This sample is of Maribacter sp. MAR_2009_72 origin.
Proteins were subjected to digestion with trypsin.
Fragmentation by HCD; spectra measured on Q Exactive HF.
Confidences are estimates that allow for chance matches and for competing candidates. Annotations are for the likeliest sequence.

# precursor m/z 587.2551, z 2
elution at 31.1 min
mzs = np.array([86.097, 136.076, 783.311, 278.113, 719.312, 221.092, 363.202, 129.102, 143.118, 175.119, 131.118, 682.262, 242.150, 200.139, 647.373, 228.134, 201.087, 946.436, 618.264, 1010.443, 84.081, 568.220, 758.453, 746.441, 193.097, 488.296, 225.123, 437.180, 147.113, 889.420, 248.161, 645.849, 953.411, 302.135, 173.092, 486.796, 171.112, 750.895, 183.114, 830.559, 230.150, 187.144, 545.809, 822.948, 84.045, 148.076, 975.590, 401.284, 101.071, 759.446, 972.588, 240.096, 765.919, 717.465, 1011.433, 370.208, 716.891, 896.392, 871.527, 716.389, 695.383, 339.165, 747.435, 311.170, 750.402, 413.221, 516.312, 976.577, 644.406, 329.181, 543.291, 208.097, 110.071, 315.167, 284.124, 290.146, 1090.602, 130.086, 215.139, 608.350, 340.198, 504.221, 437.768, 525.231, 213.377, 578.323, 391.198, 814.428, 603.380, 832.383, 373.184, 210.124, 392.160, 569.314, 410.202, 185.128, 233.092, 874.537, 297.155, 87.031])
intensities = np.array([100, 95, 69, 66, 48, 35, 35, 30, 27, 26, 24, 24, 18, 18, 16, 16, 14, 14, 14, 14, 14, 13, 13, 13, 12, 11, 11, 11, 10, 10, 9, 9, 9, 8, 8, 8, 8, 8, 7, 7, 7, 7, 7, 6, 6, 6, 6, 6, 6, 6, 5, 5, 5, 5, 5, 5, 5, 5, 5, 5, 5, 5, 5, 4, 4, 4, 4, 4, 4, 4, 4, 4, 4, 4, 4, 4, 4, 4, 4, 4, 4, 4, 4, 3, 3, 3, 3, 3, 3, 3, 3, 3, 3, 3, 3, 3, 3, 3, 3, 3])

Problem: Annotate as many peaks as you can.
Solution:
175.119 → y1 +R
290.146 → y2 +D
437.180 → y3 +M[+15.9949]
568.220 → y4 +M
682.262 → y5 +N
783.311 → y6 +T
392.160 → y6(2+)
896.392 → y7 +I
953.411 → y8 +G
1010.443 → y9 +G
221.092 → b2 +YG
278.113 → b3 +G
391.198 → b4 +I
504.221 → y4-64
618.264 → y5-64
889.420 → y8-64
946.436 → y9-64
373.184 → b4-18
719.312 → b7-18
193.097 → a2
363.202 → a4
143.118 → internal GI-28
171.112 → internal GI
187.144 → internal IT-28
215.139 → internal IT
228.134 → internal GGI
311.170 → internal ITN-18
329.181 → internal ITN
86.097 → Imm-L/I
136.076 → Imm-Y

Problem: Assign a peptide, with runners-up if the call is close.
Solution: YGGITNMM[+15.9949]DR, probability 95%
Likely interfering peptide: LQQVAEDTKVGGATLTK, charge 3, m/z 586.99; its peaks: y1 147.113, b2 242.150, y2 248.161, b3 370.208, y7 647.373, y8 746.441, y9 874.537, y11 1090.602